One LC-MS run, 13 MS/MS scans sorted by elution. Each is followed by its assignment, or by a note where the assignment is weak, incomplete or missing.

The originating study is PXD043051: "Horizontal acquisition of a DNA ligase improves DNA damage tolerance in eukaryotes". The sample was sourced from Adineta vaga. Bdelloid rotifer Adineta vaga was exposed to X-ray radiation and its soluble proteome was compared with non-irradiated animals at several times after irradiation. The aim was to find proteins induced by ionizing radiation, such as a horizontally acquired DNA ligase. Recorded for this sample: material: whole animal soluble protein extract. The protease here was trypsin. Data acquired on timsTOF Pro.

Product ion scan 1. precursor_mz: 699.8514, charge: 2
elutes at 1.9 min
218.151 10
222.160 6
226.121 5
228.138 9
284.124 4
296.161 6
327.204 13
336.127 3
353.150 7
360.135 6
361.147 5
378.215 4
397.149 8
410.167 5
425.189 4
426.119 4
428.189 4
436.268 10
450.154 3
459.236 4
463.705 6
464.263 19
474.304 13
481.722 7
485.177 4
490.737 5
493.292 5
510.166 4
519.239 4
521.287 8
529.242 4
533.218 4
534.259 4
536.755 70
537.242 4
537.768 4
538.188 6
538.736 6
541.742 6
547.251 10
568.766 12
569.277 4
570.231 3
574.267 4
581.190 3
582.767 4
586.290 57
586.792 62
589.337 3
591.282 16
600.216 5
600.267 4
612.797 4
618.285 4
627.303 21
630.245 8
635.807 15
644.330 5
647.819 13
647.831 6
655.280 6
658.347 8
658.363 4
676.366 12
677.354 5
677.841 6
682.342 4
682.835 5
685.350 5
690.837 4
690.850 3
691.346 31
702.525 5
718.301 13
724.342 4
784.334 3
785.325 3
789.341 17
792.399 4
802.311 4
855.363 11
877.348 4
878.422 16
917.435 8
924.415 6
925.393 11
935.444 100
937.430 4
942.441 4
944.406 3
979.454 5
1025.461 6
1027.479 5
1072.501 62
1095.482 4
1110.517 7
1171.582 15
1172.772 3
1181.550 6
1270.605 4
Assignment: NIVHGSDSDK(cam)AAK (confidence 0.90)
Modified residues: carbamidomethylation on K10
Chemical formula: C57H95N19O22
Mass error: -1.2 ppm
Matched peaks: {"y2+": 218.151, "b2+": 228.138, "b3+": 327.204, "internal-HGSD": 397.149, "a4+": 436.268, "b4+": 464.263, "y4+": 474.304, "a5+": 493.292, "b5+": 521.287, "y10++": 536.755, "b10-NH3++": 547.251, "b11-NH3++": 582.767, "y11++": 586.290, "y11++ isotope": 586.792, "y5+": 589.337, "b11++": 591.282, "b12-NH3++": 618.285, "y6-H2O+": 658.347, "y6+": 676.366, "parent-H2O++": 690.850, "parent-NH3++": 691.346, "y8+": 878.422, "y9-H2O+": 917.435, "b9+": 925.393, "y9+": 935.444, "y10+": 1072.501, "b10+": 1110.517, "y11+": 1171.582, "b11+": 1181.550}

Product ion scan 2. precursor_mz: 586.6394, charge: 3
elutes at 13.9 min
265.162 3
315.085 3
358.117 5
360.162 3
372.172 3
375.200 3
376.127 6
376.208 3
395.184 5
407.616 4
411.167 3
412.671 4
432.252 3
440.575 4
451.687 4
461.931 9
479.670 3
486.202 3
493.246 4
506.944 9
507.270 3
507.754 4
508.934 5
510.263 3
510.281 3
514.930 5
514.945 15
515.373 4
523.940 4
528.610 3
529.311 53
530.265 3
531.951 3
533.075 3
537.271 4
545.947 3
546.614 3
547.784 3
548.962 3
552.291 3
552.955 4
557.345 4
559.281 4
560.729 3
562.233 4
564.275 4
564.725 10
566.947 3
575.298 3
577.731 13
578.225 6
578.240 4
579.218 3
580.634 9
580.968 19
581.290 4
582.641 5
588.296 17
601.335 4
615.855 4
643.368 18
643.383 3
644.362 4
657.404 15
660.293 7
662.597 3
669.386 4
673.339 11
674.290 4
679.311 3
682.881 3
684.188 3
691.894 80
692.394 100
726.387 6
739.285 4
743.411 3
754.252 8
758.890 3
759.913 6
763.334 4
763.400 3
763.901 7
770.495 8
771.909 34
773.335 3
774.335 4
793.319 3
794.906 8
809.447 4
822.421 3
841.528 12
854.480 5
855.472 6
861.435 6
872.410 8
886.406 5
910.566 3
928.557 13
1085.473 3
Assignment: NTC(cam)PGDK(cam)SALKPSGIR (confidence 0.75) / something else (confidence 0.25)
Matched peaks: {"y5++": 265.162, "b3-H2O+": 358.117, "b3+": 376.127, "y4+": 432.252, "b9-NH3++": 486.202, "y14+++": 514.945, "y5+": 529.311, "y10++": 557.345, "parent-H2O+++": 580.634, "parent-NH3+++": 580.968, "y12++": 643.368, "y6+": 657.404, "y13-H2O++": 682.881, "y13++": 691.894, "y13++ isotope": 692.394, "y14-NH3++": 763.400, "y7+": 770.495, "y14++": 771.909, "y15++": 822.421, "y8+": 841.528, "y9+": 928.557}

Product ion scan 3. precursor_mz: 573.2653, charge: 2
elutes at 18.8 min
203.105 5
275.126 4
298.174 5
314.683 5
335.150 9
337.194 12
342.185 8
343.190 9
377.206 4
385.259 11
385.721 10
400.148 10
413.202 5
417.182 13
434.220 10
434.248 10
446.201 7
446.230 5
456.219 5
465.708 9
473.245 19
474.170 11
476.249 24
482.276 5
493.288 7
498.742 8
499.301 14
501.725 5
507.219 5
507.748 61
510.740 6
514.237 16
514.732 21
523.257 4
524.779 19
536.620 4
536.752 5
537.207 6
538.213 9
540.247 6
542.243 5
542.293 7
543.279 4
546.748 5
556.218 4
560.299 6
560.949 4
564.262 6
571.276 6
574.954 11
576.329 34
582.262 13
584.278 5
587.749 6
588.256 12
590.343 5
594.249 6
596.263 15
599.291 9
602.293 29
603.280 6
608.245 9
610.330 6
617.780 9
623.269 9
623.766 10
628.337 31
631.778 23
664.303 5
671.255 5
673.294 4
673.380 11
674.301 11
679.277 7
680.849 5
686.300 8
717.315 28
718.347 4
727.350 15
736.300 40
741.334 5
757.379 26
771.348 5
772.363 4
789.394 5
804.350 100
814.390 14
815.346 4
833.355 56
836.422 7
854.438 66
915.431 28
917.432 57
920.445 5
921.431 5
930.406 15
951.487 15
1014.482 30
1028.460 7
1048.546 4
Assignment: not identified

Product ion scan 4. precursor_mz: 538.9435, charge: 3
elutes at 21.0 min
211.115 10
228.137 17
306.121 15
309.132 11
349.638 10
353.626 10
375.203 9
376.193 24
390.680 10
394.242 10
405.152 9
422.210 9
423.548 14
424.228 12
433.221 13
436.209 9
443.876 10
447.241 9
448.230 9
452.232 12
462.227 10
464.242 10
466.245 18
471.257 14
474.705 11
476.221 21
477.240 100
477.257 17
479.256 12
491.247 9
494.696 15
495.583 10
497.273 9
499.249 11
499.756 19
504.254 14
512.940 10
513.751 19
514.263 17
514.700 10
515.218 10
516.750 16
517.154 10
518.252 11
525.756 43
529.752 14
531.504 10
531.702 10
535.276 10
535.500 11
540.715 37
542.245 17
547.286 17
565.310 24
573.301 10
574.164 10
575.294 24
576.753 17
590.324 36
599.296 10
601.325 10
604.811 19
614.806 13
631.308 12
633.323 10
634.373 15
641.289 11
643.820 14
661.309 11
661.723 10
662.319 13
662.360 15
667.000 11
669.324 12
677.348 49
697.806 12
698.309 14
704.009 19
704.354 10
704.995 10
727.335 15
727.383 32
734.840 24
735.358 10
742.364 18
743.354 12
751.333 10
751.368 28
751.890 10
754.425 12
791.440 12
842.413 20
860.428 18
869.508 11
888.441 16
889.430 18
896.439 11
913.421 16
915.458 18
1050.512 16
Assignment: INTHVHADHITGSGR (confidence 0.99)
Modified residues: none
Chemical formula: C67H107N25O22
Mass error: +4.0 ppm
Matched peaks: {"b2+": 228.137, "y4+": 376.193, "b8-NH3++": 436.209, "b4-H2O+": 448.230, "b4+": 466.245, "y5+": 477.240, "y10-H2O++": 516.750, "y10++": 525.756, "b5+": 565.310, "y6-NH3+": 573.301, "y11++": 575.294, "y6+": 590.324, "y12++": 643.820, "y7+": 727.383, "y14-H2O++": 742.364, "y14++": 751.368, "y8+": 842.413, "b8+": 888.441, "y9-NH3+": 896.439, "y10+": 1050.512}

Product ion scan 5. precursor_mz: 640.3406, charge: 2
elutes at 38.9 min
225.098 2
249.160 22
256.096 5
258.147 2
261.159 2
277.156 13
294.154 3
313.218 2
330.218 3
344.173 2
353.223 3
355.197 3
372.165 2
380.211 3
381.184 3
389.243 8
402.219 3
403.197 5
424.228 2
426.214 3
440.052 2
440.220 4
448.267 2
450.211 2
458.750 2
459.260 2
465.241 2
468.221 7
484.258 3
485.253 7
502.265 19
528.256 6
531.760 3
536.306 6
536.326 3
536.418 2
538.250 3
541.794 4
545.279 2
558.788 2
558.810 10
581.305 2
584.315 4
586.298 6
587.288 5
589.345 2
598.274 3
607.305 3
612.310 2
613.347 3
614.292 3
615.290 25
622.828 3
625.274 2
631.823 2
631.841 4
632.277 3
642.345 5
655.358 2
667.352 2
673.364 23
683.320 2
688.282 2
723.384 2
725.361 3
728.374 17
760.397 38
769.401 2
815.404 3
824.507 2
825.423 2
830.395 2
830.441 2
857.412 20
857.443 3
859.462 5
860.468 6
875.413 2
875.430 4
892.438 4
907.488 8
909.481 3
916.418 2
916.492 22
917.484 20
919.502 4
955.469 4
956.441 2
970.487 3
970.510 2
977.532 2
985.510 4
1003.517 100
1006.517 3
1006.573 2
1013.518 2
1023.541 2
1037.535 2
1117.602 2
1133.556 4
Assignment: YISGVSHFLEK (confidence 0.99)
Modified residues: none
Chemical formula: C60H90N14O17
Mass error: +4.5 ppm
Matched peaks: {"internal-SH": 225.098, "a2+": 249.160, "y2-H2O+": 258.147, "internal-FL": 261.159, "b2+": 277.156, "internal-SHF": 372.165, "y3+": 389.243, "b4-H2O+": 403.197, "y8++": 458.750, "internal-SHFL": 485.253, "y9++": 502.265, "y4+": 536.306, "y10++": 558.810, "b6+": 607.305, "parent-NH3++": 631.823, "y5-H2O+": 655.358, "y5+": 673.364, "y6+": 760.397, "y7+": 859.462, "y8+": 916.492, "y9-H2O+": 985.510, "y9+": 1003.517, "b10+": 1133.556}

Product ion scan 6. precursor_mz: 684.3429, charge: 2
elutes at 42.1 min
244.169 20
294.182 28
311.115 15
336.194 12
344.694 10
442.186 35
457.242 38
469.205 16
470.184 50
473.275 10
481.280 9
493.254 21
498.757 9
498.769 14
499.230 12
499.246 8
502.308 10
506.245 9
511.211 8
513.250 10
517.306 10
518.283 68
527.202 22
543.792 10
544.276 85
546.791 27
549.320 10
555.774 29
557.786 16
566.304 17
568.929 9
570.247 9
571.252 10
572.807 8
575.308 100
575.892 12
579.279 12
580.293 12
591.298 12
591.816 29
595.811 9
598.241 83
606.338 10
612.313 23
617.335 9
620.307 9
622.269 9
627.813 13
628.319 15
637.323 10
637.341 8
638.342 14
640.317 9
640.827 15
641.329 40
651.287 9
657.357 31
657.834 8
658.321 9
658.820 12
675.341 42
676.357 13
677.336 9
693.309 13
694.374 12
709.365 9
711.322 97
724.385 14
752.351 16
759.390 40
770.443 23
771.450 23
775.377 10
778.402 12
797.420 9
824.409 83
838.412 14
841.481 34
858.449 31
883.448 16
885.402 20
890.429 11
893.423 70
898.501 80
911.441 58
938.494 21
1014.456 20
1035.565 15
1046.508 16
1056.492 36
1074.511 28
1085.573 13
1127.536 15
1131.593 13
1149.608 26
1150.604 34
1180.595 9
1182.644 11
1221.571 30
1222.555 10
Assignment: SMGGHGALISYFK (confidence 0.99)
Modified residues: none
Chemical formula: C62H94N16O17S
Mass error: +0.7 ppm
Matched peaks: {"y2+": 294.182, "a5+": 442.186, "y3+": 457.242, "b5+": 470.184, "y9++": 518.283, "b6+": 527.202, "y4+": 544.276, "y10++": 546.791, "y11-H2O++": 566.304, "a7+": 570.247, "y11++": 575.308, "b7+": 598.241, "y12++": 640.827, "y5+": 657.357, "parent-H2O++": 675.341, "b8-H2O+": 693.309, "b8+": 711.322, "y6+": 770.443, "b9+": 824.409, "y7+": 841.481, "a10+": 883.448, "b10-H2O+": 893.423, "y8+": 898.501, "b10+": 911.441, "y9+": 1035.565, "a11+": 1046.508, "b11-H2O+": 1056.492, "b11+": 1074.511, "y11-H2O+": 1131.593, "y11+": 1149.608, "y11+ isotope": 1150.604, "b12+": 1221.571}

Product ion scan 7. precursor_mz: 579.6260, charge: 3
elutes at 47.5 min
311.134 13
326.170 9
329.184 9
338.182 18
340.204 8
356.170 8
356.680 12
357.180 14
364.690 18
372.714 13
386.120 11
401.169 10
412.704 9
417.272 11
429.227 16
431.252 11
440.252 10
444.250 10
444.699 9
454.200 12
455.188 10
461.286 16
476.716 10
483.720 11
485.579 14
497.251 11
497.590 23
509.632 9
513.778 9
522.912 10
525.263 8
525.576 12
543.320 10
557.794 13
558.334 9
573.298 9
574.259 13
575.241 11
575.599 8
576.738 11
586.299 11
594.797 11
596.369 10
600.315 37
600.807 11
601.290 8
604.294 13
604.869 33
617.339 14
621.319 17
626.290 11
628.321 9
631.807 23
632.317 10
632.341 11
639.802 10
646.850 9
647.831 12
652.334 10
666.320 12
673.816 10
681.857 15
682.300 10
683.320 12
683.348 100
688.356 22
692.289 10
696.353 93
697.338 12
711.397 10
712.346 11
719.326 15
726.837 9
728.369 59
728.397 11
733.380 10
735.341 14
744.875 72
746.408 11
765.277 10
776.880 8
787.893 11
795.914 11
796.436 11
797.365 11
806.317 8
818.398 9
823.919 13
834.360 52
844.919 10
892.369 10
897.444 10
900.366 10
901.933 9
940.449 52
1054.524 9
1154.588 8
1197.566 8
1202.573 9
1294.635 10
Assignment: TLRDNQPDIPTFYR with an M+1 precursor (confidence 0.90)
Modified residues: none
Chemical formula: C77H118N22O24
Matched peaks: {"internal-PDI": 326.170, "y2+": 338.182, "b6-NH3++": 356.170, "b6++": 364.690, "internal-DNQP": 455.188, "parent-H2O+++": 573.298, "y4+": 586.299, "b5+": 600.315, "y5-NH3+": 666.320, "y11++": 683.320, "y5+": 683.348, "b6+": 728.369, "y6+": 796.436, "b8+": 940.449}

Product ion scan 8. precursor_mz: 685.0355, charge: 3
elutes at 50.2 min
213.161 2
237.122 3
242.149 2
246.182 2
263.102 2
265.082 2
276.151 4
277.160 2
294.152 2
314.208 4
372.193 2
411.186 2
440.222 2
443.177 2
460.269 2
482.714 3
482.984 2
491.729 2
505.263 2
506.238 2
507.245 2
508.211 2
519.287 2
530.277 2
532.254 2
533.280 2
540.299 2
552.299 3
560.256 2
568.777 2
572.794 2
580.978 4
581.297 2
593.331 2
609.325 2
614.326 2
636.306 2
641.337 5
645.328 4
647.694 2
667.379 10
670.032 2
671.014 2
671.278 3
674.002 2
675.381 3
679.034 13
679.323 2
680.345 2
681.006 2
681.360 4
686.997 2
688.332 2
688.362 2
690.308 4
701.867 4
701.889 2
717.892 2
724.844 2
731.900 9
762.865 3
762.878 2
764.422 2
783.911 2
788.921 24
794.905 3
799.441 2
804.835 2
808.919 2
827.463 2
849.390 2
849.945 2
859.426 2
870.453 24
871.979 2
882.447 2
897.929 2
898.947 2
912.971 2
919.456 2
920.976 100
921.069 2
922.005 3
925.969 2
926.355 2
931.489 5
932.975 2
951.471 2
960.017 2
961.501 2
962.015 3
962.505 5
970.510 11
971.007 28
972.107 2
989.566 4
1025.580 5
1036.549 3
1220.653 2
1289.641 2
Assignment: no peptide assigned

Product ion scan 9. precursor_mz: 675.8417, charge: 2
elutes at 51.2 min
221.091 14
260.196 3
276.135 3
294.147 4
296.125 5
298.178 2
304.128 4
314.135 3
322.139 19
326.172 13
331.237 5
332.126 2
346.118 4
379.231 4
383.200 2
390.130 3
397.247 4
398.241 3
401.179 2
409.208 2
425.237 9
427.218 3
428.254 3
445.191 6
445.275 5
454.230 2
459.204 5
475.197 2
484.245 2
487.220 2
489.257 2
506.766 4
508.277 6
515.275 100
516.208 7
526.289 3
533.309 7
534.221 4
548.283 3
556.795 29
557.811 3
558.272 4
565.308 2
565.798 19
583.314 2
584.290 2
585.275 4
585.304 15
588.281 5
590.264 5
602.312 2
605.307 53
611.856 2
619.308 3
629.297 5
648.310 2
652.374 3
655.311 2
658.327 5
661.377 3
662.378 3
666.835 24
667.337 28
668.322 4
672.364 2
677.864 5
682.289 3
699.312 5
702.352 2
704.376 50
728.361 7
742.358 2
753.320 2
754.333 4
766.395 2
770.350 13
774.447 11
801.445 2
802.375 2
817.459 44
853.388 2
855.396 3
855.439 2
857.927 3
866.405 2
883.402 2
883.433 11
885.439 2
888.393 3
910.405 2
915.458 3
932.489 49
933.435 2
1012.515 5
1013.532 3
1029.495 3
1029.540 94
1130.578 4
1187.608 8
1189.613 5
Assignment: YGTPDLVC(cam)NALK (confidence 0.75) / something else (confidence 0.25)
Matched peaks: {"b2+": 221.091, "y2+": 260.196, "a3+": 294.147, "internal-TPD-H2O": 296.125, "b3-H2O+": 304.128, "internal-TPD": 314.135, "b3+": 322.139, "internal-PDL": 326.172, "y3+": 331.237, "internal-C(cam)NA": 346.118, "b4-H2O+": 401.179, "internal-PDLV": 425.237, "internal-TPDL": 427.218, "y4-NH3+": 428.254, "y4+": 445.275, "internal-C(cam)NAL": 459.204, "y9-NH3++": 506.766, "y9++": 515.275, "b5-H2O+": 516.208, "b5+": 534.221, "y10-H2O++": 556.795, "y10++": 565.798, "y11-H2O++": 585.304, "y5-NH3+": 588.281, "y5+": 605.307, "b6-H2O+": 629.297, "parent-H2O++": 666.835, "parent-NH3++": 667.337, "internal-PDLVC(cam)N": 699.312, "y6+": 704.376, "b7-H2O+": 728.361, "y7+": 817.459, "b8-H2O+": 888.393, "y8-NH3+": 915.458, "y8+": 932.489, "y9-NH3+": 1012.515, "y9+": 1029.540, "y10+": 1130.578, "y11+": 1187.608}

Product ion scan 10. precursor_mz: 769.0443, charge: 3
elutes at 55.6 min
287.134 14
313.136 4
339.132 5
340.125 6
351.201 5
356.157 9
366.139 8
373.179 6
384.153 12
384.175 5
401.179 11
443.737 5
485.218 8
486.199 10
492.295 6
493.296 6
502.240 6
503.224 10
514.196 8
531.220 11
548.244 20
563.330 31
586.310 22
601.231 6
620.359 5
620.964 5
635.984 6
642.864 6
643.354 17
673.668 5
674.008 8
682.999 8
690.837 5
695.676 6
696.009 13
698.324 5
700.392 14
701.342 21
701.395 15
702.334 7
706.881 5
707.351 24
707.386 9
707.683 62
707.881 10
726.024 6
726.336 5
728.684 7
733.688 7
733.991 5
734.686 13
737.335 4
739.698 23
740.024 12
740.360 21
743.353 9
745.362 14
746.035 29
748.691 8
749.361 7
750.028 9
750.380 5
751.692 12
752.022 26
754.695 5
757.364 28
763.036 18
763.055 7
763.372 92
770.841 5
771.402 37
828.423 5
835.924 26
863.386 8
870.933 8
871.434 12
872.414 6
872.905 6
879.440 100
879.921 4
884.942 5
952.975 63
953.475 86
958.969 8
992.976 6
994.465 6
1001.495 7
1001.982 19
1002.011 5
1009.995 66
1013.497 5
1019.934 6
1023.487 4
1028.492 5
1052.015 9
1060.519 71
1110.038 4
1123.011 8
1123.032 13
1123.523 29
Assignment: ANTNFSEEQIREWHAGFLR (confidence 0.75) / something else (confidence 0.25)
Matched peaks: {"b3+": 287.134, "b4-NH3+": 384.153, "b4+": 401.179, "y7++": 443.737, "y4+": 492.295, "b5-NH3+": 531.220, "b5+": 548.244, "y5+": 563.330, "y9++": 586.310, "y16+++": 673.668, "y16+++ isotope": 674.008, "y6+": 700.392, "y11++": 706.881, "y17+++": 707.351, "y11++ isotope": 707.386, "y18+++": 745.362, "parent-H2O+++": 763.036, "parent-NH3+++": 763.372, "y12++": 771.402, "y13++": 835.924, "b14-NH3++": 863.386, "y14-NH3++": 870.933, "y14-NH3++ isotope": 871.434, "y14++": 879.440, "y15++": 952.975, "y15++ isotope": 953.475, "y16++": 1009.995, "y17-NH3++": 1052.015, "y17++": 1060.519}

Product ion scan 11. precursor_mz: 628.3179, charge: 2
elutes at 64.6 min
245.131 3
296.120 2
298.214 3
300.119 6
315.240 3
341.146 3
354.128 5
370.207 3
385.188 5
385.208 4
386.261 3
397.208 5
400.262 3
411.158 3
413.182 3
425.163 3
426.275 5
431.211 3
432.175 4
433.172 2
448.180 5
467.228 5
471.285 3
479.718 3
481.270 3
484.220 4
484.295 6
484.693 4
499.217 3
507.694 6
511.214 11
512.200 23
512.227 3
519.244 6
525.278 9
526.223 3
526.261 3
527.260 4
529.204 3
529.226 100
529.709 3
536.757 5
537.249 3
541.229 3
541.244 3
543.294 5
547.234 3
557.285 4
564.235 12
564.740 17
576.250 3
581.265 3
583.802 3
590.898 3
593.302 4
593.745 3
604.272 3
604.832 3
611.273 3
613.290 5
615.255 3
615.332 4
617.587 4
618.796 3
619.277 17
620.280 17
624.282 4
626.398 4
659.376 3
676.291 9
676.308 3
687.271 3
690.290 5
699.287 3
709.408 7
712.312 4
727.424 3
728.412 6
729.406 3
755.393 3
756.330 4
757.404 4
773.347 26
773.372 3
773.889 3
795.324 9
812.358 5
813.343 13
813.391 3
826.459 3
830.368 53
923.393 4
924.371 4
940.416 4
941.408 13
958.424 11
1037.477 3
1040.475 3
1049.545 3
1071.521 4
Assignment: ALLQGPFPNE(-h2o)ST (confidence 0.55) / ALLQGPFPNEST(-h2o) (confidence 0.20) / ALLQGPFPNES(-h2o)T (confidence 0.15)
The peaks do not settle the modification site.
Matched peaks, taking the likeliest candidate: {"internal-PF": 245.131, "b3+": 298.214, "y3-H2O+": 300.119, "b4+": 426.275, "y4+": 432.175, "y5-H2O+": 511.214, "y5-NH3+": 512.200, "y5+": 529.226, "y6+": 676.291, "b7-H2O+": 709.408, "b7+": 727.424, "y7-NH3+": 756.330, "y7+": 773.347, "y8-H2O+": 812.358, "y8-NH3+": 813.343, "y8+": 830.368, "y9-H2O+": 940.416, "y9-NH3+": 941.408, "y9+": 958.424, "b10+": 1049.545, "y10+": 1071.521}

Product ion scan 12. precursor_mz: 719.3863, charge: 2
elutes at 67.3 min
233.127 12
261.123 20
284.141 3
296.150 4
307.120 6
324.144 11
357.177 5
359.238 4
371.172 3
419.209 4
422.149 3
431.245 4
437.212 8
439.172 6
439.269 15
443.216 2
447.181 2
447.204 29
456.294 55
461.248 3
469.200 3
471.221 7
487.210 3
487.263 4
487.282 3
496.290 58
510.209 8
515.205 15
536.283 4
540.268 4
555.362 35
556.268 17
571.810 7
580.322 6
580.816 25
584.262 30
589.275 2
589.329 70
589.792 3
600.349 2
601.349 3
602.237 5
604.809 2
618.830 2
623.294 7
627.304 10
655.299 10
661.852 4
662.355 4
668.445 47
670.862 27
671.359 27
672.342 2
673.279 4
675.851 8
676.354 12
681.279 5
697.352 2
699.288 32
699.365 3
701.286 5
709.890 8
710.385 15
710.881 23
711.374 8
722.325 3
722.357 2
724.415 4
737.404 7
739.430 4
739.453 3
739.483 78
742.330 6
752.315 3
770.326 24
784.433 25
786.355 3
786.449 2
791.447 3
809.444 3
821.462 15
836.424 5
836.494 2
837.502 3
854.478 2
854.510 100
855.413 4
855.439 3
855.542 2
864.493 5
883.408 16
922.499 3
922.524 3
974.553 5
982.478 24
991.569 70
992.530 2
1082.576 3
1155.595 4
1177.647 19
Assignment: PYWHDAIVPAIR (confidence 0.99)
Modified residues: none
Chemical formula: C69H100N18O16
Mass error: +1.1 ppm
Matched peaks: {"a2+": 233.127, "b2+": 261.123, "internal-WH-CO": 296.150, "internal-WH": 324.144, "y3+": 359.238, "a3+": 419.209, "internal-HDAI": 437.212, "internal-WHD": 439.172, "y4-NH3+": 439.269, "b3+": 447.204, "y4+": 456.294, "internal-YWH": 487.210, "y9-H2O++": 487.282, "y9++": 496.290, "internal-WHDA": 510.209, "b9++": 540.268, "y5+": 555.362, "a4+": 556.268, "y10-H2O++": 580.322, "y10-NH3++": 580.816, "b4+": 584.262, "y10++": 589.329, "internal-YWHD": 602.237, "y11-H2O++": 661.852, "y11-H2O++ isotope": 662.355, "y6+": 668.445, "y11++": 670.862, "y11++ isotope": 671.359, "b5-H2O+": 681.279, "b5+": 699.288, "parent-H2O++": 710.385, "parent-H2O++ isotope": 710.881, "y7+": 739.483, "a6+": 742.330, "b6-H2O+": 752.315, "b6+": 770.326, "y8-H2O+": 836.494, "y8+": 854.510, "a7+": 855.413, "b7+": 883.408, "b8+": 982.478, "y9+": 991.569, "y10+": 1177.647}

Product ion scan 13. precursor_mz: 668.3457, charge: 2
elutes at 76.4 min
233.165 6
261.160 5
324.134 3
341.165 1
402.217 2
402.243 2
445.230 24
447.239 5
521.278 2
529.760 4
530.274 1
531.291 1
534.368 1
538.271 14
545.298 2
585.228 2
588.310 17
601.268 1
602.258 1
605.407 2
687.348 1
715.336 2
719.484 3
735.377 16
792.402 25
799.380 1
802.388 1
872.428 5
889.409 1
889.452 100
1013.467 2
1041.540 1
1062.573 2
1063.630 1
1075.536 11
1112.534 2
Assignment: not identified